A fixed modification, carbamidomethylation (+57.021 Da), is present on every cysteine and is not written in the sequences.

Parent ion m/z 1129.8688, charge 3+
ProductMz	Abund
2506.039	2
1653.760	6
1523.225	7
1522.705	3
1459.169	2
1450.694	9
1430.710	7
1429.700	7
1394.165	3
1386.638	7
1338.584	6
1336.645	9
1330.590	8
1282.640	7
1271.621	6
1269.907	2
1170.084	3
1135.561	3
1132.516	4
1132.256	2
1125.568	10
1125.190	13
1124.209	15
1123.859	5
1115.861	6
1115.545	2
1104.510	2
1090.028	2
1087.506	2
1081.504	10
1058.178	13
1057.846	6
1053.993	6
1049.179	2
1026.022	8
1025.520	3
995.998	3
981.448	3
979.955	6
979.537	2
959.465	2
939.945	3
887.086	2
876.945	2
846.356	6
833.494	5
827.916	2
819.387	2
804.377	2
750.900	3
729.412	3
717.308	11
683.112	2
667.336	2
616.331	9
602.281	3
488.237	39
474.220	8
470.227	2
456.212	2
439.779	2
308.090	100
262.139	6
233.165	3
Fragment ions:
y2 +DK	262.139
y4 +PE	488.237
y5 +K	616.331
y6 +I	729.412
y9 +NYE	1135.561
y10 +F	1282.640
y11 +F	1429.700
y13 +SH	1653.760
y14(2+) +V	876.945
y17(2+) +PSI	1025.520
y21(2+)	1271.621
y26(3+)	1057.846
b4	474.220
b5 +Q	602.281
b6 +D	717.308
b7 +E	846.356
b11	1338.584
b17(2+)	979.955
b23(2+)	1386.638
b24(2+) +K	1450.694
y4-18	470.227
b4-18	456.212
parent-18(3+)	1123.859
parent-17(3+)	1124.209
y26(3+) M+1	1058.178
y11 M+1	1430.710
Peptide matches: {"TDKEQDEGFCKPSIVSHFFNYEIKPEDK": "99%"}
Precursor mass error: +2.4 ppm
Order taken from the database: T1-D2, K3-E4, G8-K11, P12-I14, S16-H17, N20-E22, P25-E26, D27-K28

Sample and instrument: Sample details: organism: Ixodes scapularis; material: saliva. Enzyme: trypsin. Spectrometer: Q Exactive.